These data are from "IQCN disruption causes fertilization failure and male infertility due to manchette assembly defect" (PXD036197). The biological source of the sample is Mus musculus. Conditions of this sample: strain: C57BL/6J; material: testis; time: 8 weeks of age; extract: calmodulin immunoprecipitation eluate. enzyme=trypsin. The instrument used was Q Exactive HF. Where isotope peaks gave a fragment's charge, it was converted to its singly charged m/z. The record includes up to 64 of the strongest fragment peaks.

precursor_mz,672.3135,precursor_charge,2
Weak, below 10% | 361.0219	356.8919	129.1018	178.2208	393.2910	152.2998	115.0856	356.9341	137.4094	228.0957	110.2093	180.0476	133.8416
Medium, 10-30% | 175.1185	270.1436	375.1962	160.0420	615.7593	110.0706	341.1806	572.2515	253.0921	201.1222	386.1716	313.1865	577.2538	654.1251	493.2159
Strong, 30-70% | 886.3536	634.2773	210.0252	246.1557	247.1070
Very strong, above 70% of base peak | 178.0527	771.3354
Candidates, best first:
1. LSSAVDHGSDEAR: 0.99
Modifications: none
Formula: C53H86N18O23
Precursor mass error: +0.8 ppm
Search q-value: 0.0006
Organism: Mus musculus
Peptide ends: one end was not made by the enzyme
Order taken from the database: S3-A4, S9-D10
Peaks accounted for:
110.0706,Imm-H
175.1185,y1
201.1222,b2
246.1557,y2
253.0921,DH internal
270.1436,b3-H2O
341.1806,b4-H2O
375.1962,y3
386.1716,y7²⁺
493.2159,y9²⁺
572.2515,y11²⁺
577.2538,y5
615.7593,y12²⁺
634.2773,y6
771.3354,y7
886.3536,y8